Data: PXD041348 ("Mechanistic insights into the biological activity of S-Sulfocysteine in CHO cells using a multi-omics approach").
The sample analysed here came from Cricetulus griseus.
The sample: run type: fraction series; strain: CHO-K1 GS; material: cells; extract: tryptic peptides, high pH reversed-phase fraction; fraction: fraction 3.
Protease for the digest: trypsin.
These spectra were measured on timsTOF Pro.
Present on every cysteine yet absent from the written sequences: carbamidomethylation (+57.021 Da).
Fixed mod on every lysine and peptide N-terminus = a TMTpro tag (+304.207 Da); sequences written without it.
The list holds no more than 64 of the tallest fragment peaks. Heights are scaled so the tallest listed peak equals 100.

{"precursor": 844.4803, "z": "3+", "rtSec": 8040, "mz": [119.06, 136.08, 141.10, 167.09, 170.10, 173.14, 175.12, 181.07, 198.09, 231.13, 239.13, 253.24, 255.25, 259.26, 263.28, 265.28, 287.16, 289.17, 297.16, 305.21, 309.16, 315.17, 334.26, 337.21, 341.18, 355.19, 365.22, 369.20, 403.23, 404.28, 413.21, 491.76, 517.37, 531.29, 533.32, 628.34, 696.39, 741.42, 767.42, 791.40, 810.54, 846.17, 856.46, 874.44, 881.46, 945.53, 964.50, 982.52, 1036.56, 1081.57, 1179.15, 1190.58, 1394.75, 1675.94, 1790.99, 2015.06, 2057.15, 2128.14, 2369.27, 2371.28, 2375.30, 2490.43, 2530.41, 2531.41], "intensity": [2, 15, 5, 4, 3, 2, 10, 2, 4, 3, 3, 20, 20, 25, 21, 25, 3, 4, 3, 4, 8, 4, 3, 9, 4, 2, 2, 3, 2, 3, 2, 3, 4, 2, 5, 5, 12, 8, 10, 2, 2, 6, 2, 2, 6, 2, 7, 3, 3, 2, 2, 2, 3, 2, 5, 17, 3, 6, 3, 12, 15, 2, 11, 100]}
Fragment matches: 175.12 y1, 305.21 intact tag, 404.28 b1, 517.37 b2, 741.42 y7, 810.54 b5, 856.46 y8, 945.53 b15(2+), 1179.15 b20(2+), 1394.75 y13, 1675.94 b13, 1790.99 b14, 2015.06 y19, 2128.14 y20, 2531.41 p
Best hit: VLPPVPTEGLRPDDVPALADR [0.90]
PTMs: only the fixed ones | Chemical formula: C107[13C]7H188N28[15N]2O34 | Calculated monoisotopic mass: 2530.4080 Da | Backbone bonds with an ion: 8 of 20 | Order not fixed by the main ion series: P3-V5, P6-E8, G9-D13, P16-D20